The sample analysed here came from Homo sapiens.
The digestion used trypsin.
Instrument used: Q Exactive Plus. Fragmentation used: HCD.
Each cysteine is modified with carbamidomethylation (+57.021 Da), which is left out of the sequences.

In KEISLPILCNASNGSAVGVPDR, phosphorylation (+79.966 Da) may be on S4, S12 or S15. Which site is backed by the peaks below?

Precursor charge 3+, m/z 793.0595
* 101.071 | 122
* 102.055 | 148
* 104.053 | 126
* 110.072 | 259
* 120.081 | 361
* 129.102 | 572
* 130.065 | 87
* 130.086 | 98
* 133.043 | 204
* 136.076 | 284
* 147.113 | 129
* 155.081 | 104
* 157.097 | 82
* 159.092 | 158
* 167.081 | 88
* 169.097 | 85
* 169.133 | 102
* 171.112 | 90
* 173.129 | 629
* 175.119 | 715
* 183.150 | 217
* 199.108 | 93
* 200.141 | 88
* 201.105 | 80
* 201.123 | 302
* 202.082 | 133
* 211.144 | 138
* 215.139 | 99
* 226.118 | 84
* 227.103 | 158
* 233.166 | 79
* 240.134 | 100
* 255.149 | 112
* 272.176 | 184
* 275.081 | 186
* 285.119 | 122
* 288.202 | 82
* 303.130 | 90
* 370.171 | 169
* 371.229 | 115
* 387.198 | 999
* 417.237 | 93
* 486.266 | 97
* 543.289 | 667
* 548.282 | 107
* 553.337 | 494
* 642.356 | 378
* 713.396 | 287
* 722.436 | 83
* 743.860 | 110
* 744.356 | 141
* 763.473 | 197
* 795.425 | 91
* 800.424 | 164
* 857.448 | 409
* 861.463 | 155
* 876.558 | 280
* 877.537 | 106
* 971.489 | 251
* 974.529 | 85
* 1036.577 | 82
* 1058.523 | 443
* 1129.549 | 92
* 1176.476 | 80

Judged by b8 at 974.529, y11 at 1058.523 and y12 at 1129.549, the fit is to S4 and not to S12. It is S4, and not S15, that fits y9 at 857.448, y10 at 971.489 and y11 at 1058.523. Localized to S4: KEIS(+79.97)LPILCNASNGSAVGVPDR.

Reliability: almost certain, 99%
Identified fragments: 175.119 -> y1; 387.198 -> y3; 486.266 -> y4; 543.289 -> y5; 642.356 -> y6; 713.396 -> y7; 800.424 -> y8; 857.448 -> y9; 971.489 -> y10; 1058.523 -> y11; 1129.549 -> y12; 371.229 -> b3; 974.529 -> b8; 370.171 -> y3-NH3; 240.134 -> b2-H2O; 553.337 -> b5-H3PO4; 763.473 -> b7-H3PO4; 876.558 -> b8-H3PO4; 1036.577 -> b9-H3PO4; 129.102 -> int VG-CO; 157.097 -> int VG; 171.112 -> int AV; 183.150 -> int LP-CO; 202.082 -> int SN; 211.144 -> int LP; 275.081 -> int CN; 102.055 -> immonium E; 133.043 -> immonium C(cam)